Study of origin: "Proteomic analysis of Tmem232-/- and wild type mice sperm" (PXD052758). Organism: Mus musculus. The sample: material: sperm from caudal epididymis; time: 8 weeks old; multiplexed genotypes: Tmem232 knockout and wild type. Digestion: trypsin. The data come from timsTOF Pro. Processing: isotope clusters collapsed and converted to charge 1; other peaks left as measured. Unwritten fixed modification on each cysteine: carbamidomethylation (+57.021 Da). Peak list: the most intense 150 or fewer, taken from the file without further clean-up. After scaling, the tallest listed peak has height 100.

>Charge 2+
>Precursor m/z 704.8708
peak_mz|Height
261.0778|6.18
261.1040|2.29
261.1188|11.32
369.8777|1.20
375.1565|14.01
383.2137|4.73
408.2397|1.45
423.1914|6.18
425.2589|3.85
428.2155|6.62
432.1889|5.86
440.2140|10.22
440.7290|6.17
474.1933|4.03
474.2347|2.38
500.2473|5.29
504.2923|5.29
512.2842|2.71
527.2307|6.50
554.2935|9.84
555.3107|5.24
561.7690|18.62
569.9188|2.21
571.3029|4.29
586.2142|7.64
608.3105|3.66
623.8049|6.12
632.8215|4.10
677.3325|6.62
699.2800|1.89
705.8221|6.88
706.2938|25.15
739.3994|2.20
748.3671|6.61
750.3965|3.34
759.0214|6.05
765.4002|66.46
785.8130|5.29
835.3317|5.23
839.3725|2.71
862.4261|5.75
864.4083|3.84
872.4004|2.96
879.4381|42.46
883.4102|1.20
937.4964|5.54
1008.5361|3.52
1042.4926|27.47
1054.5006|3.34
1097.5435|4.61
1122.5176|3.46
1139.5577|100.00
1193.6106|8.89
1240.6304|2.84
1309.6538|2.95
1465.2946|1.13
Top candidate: VAVPYNPNEHLR
Estimated probability: 0.99
PTMs: none; Molecular formula: C63H97N19O18; Bonds covered: 7 of 11; Precursor neutral mass: 1407.727 Da
Peak identities:
  408.2397 y3-NH3
  425.2589 y3
  440.2140 y7 2+
  474.2347 VPYN internal
  512.2842 b5-H2O
  554.2935 y4
  561.7690 y9-NH3 2+
  748.3671 y6-NH3
  765.4002 y6
  862.4261 y7-NH3
  879.4381 y7
  1042.4926 y8
  1122.5176 y9-NH3
  1139.5577 y9
  1309.6538 y11